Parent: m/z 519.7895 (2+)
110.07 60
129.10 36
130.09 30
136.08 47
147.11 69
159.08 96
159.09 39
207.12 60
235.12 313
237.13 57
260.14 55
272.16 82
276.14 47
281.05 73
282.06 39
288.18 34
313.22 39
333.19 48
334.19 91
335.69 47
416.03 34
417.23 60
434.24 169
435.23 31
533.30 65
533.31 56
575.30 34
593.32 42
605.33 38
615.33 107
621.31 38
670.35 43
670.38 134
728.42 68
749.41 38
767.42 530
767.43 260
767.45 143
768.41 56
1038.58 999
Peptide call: TGLPHVTWK
Estimated confidence: 99%
Alternative assignments: nothing close
Mods: none | Share of listed intensity explained: 62% | Cleavages seen: 7 of 8 | Observed mass: 1037.564 Da | Order not fixed by the main ion series: T1-G2
Identified fragments: 1038.58 [prec]; 767.42 [y6]; 434.24 [y3]; 670.38 [y5]; 159.08 [b2]; 334.19 [internal-PHV]; 272.16 [b3]; 147.11 [y1]; 110.07 [imm(H)]; 417.23 [y3-NH3]; 533.31 [y4]; 333.19 [y2]; 335.69 [y5^2]; 749.41 [y6-H2O]; 605.33 [b6]; 621.31 [internal-PHVTW]; 129.10 [y1-H2O]; 435.23 [internal-PHVT]; 130.09 [y1-NH3]

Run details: Experimental condition: organism: Mycobacterium bovis BCG; medium: Sauton medium; extract: SDS-PAGE gel band, in-gel trypsin digest. Proteolysis: trypsin. Source instrument: TripleTOF 5600.